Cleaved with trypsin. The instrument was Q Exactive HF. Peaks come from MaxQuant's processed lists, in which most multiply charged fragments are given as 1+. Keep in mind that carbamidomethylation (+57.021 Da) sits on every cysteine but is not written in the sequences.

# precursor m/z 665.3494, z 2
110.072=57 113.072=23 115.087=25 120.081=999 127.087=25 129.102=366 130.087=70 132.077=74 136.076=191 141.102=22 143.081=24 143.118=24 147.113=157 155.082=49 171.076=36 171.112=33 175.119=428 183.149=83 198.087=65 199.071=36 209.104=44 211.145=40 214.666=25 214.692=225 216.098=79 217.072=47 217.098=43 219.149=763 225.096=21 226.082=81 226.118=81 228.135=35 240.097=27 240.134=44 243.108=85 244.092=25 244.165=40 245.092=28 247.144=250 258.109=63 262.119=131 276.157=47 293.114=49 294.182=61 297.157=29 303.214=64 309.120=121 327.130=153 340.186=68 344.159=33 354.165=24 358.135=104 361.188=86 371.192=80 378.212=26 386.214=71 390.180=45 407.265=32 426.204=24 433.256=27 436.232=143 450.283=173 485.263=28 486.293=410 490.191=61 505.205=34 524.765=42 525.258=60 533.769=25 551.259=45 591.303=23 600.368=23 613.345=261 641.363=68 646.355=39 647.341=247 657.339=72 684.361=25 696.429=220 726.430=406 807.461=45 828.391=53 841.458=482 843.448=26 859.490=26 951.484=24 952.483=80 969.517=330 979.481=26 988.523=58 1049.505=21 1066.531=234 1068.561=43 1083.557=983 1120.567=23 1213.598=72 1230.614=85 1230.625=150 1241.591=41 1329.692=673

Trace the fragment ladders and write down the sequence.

Precursor record: m/z 665.3494 | charge 2+ | neutral mass 1328.684 Da.

Take water plus a proton (19.018) as the start and read the y series from the C-terminus:
y1 175.119: +156.101 = R
y2 303.214: +128.095 = K
y3 450.283: +147.069 = F
y4 613.345: +163.062 = Y
y5 726.430: +113.085 = L/I
y6 841.458: +115.028 = D
y7 969.517: +128.059 = Q
y8 1083.557: +114.040 = N
y9 1230.625: +147.068 = F
Subtracting the last y ion from MH+: 99.07 = V

Stepping through the b ions from the N-terminus, beginning from a proton (1.007):
b2 247.144: +246.137 = maybe F + V; order not shown
b3 361.188: +114.044 = N

The matching sequence is VFNQDLYFKR, which has a calculated mass of 1328.688 Da. The mass differences alone cannot distinguish L from I.

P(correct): 99%
Fragment annotation:
- 175.119: y1+
- 303.214: y2+
- 450.283: y3+
- 613.345: y4+
- 726.430: y5+
- 841.458: y6+
- 969.517: y7+
- 485.263: y7++
- 1083.557: y8+
- 1230.625: y9+
- 247.144: b2+
- 361.188: b3+
- 433.256: y3-NH3+
- 952.483: y7-NH3+
- 1066.531: y8-NH3+
- 533.769: y8-NH3++
- 1213.598: y9-NH3+
- 344.159: b3-NH3+
- 219.149: a2+
- 1329.692: prec+
- 216.098: internal QD-CO
- 243.108: internal NQ
- 244.092: internal QD
- 262.119: internal FN
- 358.135: internal NQD
- 390.180: internal FNQ
- 505.205: internal FNQD
- 120.081: imm F
- 136.076: imm Y